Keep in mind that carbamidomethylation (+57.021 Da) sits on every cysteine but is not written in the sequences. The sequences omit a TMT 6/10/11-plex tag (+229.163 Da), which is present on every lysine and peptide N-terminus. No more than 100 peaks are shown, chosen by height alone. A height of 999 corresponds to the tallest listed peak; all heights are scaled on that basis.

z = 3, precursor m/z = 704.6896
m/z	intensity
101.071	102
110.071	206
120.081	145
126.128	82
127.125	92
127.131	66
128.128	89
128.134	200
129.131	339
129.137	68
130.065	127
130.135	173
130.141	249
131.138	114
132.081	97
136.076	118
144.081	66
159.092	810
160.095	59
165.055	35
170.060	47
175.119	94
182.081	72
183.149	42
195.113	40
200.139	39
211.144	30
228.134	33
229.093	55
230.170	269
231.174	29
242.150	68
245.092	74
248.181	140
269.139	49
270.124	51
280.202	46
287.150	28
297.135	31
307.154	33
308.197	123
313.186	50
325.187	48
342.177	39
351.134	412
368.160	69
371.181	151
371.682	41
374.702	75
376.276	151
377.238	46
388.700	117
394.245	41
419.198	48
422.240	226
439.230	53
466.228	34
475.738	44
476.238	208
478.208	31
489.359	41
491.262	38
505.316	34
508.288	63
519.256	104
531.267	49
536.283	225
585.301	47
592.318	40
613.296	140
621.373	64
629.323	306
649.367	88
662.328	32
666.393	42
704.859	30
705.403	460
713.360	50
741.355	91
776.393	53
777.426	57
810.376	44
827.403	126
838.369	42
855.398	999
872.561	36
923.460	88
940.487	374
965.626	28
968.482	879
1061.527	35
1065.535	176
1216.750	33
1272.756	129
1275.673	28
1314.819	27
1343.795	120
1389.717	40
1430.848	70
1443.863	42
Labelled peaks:
m/z 101.07: Imm-Q
m/z 110.07: Imm-H
m/z 126.13: reporter
m/z 127.13: reporter
m/z 127.13: reporter
m/z 128.13: reporter
m/z 128.13: reporter
m/z 129.13: reporter
m/z 129.14: reporter
m/z 130.14: reporter
m/z 130.14: reporter
m/z 131.14: reporter
m/z 136.08: Imm-Y
m/z 159.09: Imm-W
m/z 160.10: Imm-W iso1
m/z 182.08: y1
m/z 183.15: int(IP-CO)
m/z 195.11: int(PP)
m/z 200.14: int(NI-CO)
m/z 211.14: int(IP)
m/z 228.13: int(NI)
m/z 229.09: int(NN)
m/z 230.17: cleaved tag
m/z 231.17: cleaved tag iso1
m/z 242.15: int(LQ)
m/z 307.15: b3(2+)
m/z 308.20: int(IPP)
m/z 325.19: int(NIP)
m/z 342.18: int(LNN)
m/z 368.16: y2
m/z 371.18: b4(2+)
m/z 371.68: b4(2+) iso1
m/z 419.20: b5-H2O(2+)
m/z 422.24: int(NIPP)
m/z 439.23: int(PLNN)
m/z 475.74: b6-H2O(2+)
m/z 476.24: b2
m/z 478.21: y3-H2O
m/z 536.28: int(PPLNN)
m/z 585.30: a3
m/z 613.30: b3
m/z 649.37: int(PPLNNL)
m/z 713.36: a4
m/z 741.36: b4
m/z 827.40: a5
m/z 838.37: b5-NH3
m/z 855.40: b5
m/z 940.49: a6
m/z 968.48: b6
m/z 1065.54: b7
m/z 1275.67: b9
m/z 1389.72: b10
Call: MDHQNIPPLNNLQWY (confidence 99%)
Modifications: only the fixed ones
Formula: C93[13C]4H143N24[15N]O26S
Monoisotopic mass: 2111.0461 Da
Taxon: Homo sapiens
Measured neutral mass: 2111.047 Da

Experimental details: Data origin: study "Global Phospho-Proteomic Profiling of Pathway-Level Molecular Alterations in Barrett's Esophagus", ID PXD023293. Sample origin: Homo sapiens. Sample details: material: esophageal biopsy; multiplexed: Barrett's esophagus, paired adjacent normal and non-Barrett's control biopsies. The enzyme used for digestion was trypsin. Measured on Q Exactive HF-X. Processing: isotope clusters collapsed and converted to charge 1; other peaks left as measured.